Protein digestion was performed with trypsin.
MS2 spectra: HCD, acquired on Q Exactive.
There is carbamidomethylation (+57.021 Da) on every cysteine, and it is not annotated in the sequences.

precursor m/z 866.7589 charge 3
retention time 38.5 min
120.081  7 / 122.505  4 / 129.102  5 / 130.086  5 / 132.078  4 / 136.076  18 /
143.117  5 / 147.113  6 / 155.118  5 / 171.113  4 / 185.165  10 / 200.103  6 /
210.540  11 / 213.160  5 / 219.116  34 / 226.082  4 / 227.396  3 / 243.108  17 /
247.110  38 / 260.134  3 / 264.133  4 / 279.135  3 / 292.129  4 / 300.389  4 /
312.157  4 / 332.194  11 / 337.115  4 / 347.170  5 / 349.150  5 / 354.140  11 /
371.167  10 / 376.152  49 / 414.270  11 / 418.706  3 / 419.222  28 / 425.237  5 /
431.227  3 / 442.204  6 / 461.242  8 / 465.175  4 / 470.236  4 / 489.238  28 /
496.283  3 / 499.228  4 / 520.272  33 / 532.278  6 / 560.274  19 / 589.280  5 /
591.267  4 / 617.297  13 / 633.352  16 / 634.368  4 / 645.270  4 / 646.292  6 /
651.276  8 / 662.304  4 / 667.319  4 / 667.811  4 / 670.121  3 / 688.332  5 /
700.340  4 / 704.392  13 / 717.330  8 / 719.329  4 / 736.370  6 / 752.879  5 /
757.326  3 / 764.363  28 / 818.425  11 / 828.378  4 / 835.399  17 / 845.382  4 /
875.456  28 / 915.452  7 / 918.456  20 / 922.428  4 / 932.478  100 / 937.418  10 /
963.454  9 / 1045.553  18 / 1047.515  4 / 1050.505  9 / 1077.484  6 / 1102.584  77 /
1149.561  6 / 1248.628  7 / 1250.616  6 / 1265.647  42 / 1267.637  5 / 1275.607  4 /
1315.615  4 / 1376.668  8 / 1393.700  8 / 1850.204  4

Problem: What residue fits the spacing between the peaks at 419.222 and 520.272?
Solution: The distance between the peaks is 101.050, which fits the residue mass of threonine (T), 101.048.

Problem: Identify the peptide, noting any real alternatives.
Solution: M(+15.99)VEIAGFAQNQQYGLGGNALTSGQK
Confidence in the match: 0.99

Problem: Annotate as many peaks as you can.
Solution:
- immonium F, 120.081
- y1-18, 129.102
- y1-17, 130.086
- immonium Y, 136.076
- internal-GL-28, 143.117
- y1, 147.113
- internal-GL, 171.113
- internal-AQ, 200.103
- a2, 219.116
- internal-QN, 243.108
- b2, 247.110
- internal-QY-28, 264.133
- internal-QY, 292.129
- b3-64, 312.157
- y3, 332.194
- internal-FAQ, 347.170
- internal-QYG, 349.150
- internal-QNQ, 371.167
- b3, 376.152
- y4, 419.222
- b4-64, 425.237
- internal-AQNQ, 442.204
- a4, 461.242
- b4, 489.238
- internal-QNQQ, 499.228
- y5, 520.272
- a5, 532.278
- b5, 560.274
- b6, 617.297
- y6, 633.352
- y7, 704.392
- a7, 736.370
- y15-17^2+, 752.879
- b7, 764.363
- y8, 818.425
- b8, 835.399
- y9, 875.456
- y10-17, 915.452
- y10, 932.478
- b9, 963.454
- y11, 1045.553
- y12, 1102.584
- y13-17, 1248.628
- y13, 1265.647
- b12-18, 1315.615
- y14-17, 1376.668
- y14, 1393.700